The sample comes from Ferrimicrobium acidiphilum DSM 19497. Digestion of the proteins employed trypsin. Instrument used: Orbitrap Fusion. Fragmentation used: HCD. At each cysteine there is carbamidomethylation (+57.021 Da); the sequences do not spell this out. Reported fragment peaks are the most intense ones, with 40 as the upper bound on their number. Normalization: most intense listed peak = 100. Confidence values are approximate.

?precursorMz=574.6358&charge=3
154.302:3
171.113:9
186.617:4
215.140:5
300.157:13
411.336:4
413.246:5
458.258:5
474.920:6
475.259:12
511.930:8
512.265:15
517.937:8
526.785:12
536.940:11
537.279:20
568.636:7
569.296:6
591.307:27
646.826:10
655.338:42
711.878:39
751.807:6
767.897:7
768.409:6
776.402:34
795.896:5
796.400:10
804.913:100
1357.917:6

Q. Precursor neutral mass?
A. From (m/z − 1.00728) × 3 we get 1720.886 Da.

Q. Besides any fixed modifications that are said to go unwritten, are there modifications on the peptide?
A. The answer is no.

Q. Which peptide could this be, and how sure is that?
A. LGELQEHQEVVERR [99%]

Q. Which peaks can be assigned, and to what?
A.
- 171.113: b(2)
- 300.157: b(3)
- 413.246: b(4)
- 458.258: y(7)++
- 474.920: y(11)+++
- 517.937: y(12)+++
- 526.785: y(8)++
- 536.940: y(13)+++
- 537.279: y(13)+++ M+1
- 568.636: precursor-H2O+++
- 591.307: y(9)++
- 646.826: y(10)-NH3++
- 655.338: y(10)++
- 711.878: y(11)++
- 767.897: y(12)-NH3++
- 776.402: y(12)++
- 796.400: y(13)-NH3++
- 804.913: y(13)++